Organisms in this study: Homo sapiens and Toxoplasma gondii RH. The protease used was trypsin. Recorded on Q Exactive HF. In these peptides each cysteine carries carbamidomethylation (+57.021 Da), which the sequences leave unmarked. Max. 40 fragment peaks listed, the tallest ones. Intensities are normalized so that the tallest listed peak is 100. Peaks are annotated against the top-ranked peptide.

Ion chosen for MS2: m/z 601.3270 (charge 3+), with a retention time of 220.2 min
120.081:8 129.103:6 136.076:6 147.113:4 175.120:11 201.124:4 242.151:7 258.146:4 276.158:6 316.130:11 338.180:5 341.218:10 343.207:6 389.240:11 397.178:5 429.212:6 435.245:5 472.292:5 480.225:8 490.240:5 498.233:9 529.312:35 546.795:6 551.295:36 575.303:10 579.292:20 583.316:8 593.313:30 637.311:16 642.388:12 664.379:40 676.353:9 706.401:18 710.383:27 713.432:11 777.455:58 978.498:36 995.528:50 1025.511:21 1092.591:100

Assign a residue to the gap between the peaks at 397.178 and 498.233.
They sit 101.055 apart, and that matches threonine (T) (residue mass 101.048).

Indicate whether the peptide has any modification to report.
Yes, the peptide has dioxidation on W9.

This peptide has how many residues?
Its length is 15 residues.

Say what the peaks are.
y8 (1092.591); y6 (777.455); y7 (995.528); y5 (664.379); y7-NH3 (978.498); y4 (551.295); b7 (710.383); b9 (1025.511); b6-H2O (579.292); int PW(+31.99) (316.130); y6++ (389.240); y1 (175.120); int LLN (341.218); b5 (498.233); b5-H2O (480.225); int LPW(+31.99) (429.212); imm Y (136.076); y8++ (546.795); y2 (338.180); b4 (397.178); int TV (201.124)

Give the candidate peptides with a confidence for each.
  TSHATVLPW(+31.99)LLNVYR (90%)

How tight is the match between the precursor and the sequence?
The theoretical value, m/z 601.3247, yields a relative error of +3.8 ppm.